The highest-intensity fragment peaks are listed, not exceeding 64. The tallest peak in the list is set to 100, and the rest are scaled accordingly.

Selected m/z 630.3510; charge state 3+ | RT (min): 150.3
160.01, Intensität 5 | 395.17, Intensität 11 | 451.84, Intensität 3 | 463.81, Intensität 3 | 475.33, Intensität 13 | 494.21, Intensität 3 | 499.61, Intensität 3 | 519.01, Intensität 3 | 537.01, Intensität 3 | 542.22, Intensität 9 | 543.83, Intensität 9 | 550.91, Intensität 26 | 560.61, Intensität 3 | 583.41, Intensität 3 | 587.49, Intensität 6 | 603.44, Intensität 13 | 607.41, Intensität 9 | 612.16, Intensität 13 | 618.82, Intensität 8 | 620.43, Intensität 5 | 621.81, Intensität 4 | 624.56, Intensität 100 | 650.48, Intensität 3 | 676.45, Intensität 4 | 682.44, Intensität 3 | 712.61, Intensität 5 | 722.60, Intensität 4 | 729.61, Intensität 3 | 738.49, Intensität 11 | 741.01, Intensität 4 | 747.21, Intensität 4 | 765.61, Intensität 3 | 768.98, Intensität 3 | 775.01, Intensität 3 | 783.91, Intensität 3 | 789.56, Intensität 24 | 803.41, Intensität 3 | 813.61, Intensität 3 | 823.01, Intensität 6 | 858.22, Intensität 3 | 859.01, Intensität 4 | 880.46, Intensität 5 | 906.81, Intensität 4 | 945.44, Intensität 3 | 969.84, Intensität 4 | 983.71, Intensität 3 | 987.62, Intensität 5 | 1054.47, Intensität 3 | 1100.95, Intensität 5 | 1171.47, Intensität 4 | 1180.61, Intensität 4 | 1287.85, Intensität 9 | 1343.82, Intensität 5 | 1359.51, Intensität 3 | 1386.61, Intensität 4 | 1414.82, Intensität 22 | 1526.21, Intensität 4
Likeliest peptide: LPLPPGTLPTLWQNDAR
Match probability: 90%
Mods: none | Mass error: +5.5 ppm | Explained intensity: 57% | Bond coverage: 6 of 16 | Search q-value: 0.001 | From protein: Propionate-CoA ligase (prpE2, A0A975BCD6) | Protein's organism: Desulfonema limicola | Neutral mass: 1888.031 Da | Order taken from the database: L1-T7, L8-T10, N14-A16
Fragment ions:
160.01, Intensität 5 [?] | 395.17, Intensität 11 [b8 2+ or y6 2+] | 451.84, Intensität 3 [y7 2+] | 463.81, Intensität 3 [?] | 475.33, Intensität 13 [y4] | 494.21, Intensität 3 [?] | 499.61, Intensität 3 [?] | 519.01, Intensität 3 [?] | 537.01, Intensität 3 [?] | 542.22, Intensität 9 [b11-H2O 2+ or y9-H2O 2+] | 543.83, Intensität 9 [?] | 550.91, Intensität 26 [y9 2+ or b11 2+] | 560.61, Intensität 3 [?] | 583.41, Intensität 3 [?] | 587.49, Intensität 6 [?] | 603.44, Intensität 13 [y5] | 607.41, Intensität 9 [y10 2+] | 612.16, Intensität 13 [?] | 618.82, Intensität 8 [?] | 620.43, Intensität 5 [?] | 621.81, Intensität 4 [?] | 624.56, Intensität 100 [prec-H2O 3+] | 650.48, Intensität 3 [?] | 676.45, Intensität 4 [b7] | 682.44, Intensität 3 [?] | 712.61, Intensität 5 [?] | 722.60, Intensität 4 [?] | 729.61, Intensität 3 [?] | 738.49, Intensität 11 [?] | 741.01, Intensität 4 [?] | 747.21, Intensität 4 [?] | 765.61, Intensität 3 [?] | 768.98, Intensität 3 [?] | 775.01, Intensität 3 [?] | 783.91, Intensität 3 [?] | 789.56, Intensität 24 [y6 or b8] | 803.41, Intensität 3 [?] | 813.61, Intensität 3 [b15-H2O 2+] | 823.01, Intensität 6 [?] | 858.22, Intensität 3 [b16 2+] | 859.01, Intensität 4 [?] | 880.46, Intensität 5 [?] | 906.81, Intensität 4 [?] | 945.44, Intensität 3 [?] | 969.84, Intensität 4 [?] | 983.71, Intensität 3 [?] | 987.62, Intensität 5 [b10] | 1054.47, Intensität 3 [?] | 1100.95, Intensität 5 [b11] | 1171.47, Intensität 4 [?] | 1180.61, Intensität 4 [?] | 1287.85, Intensität 9 [?] | 1343.82, Intensität 5 [?] | 1359.51, Intensität 3 [?] | 1386.61, Intensität 4 [?] | 1414.82, Intensität 22 [b13] | 1526.21, Intensität 4 [?]

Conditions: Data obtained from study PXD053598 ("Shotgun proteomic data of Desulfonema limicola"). The sample analysed here came from Desulfonema limicola str. Jadebusen. Cell pellets lysed in urea/thiourea buffer, reduced, alkylated, trypsin in-solution digest; 1 µg peptides on nanoRSLC trap plus 25 cm C18 column, 240-min gradient, captive spray ESI positive, amaZon speed ETD ion trap, top-20 MS/MS. The digestion used trypsin. The experiment used Bruker Daltonics amaZon series as its mass spectrometer. The fragment scans are low resolution (about ±0.5 m/z).